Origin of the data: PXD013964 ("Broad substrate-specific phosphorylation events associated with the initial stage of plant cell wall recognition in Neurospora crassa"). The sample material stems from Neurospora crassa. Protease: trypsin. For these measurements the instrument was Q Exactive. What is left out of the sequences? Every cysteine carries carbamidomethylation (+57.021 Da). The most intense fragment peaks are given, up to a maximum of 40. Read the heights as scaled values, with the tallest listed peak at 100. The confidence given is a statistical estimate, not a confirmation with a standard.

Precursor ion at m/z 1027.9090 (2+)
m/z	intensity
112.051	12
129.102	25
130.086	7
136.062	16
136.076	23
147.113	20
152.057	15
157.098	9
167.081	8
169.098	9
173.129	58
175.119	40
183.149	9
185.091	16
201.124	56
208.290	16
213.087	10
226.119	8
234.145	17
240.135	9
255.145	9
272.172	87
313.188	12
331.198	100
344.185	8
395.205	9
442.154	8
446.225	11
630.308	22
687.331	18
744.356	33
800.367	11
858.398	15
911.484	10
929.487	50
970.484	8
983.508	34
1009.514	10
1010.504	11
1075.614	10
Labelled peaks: y1+ +K (147.113), y2+ +S (234.145), y3+ +P (331.198), y4+ +D (446.225), y6+ +PS (630.308), y7+ +G (687.331), y8+ +G (744.356), y9+ +N (858.398), b2+ +SL (201.124), y1-H2O+ (129.102), y1-NH3+ (130.086), y3-H2O+ (313.188), a2+ (173.129), internal-PS-CO (157.098), internal-PS-H2O (167.081), internal-PS (185.091), internal-DP (213.087)
Peptide candidates: {"SLLGGGDS(+79.97)DDEANGGPSDPSK": 0.90}
PTMs: phosphorylation on S8
Chemical formula: C78H124N23O40P
Monoisotopic mass: 2053.8114 Da
Precursor error: -3.8 ppm
Intensity explained: 51%
Backbone bonds with an ion: 9 of 20
From protein: FK506-binding protein 4 (fkr-4, Q7SCN0)
Position in protein: 83-103
Organism: Neurospora crassa
Precursor neutral mass: 2053.803 Da
Cleavage: one end was not made by the enzyme
Stretches of unproven order: S1-L2, L3-A12, P16-S17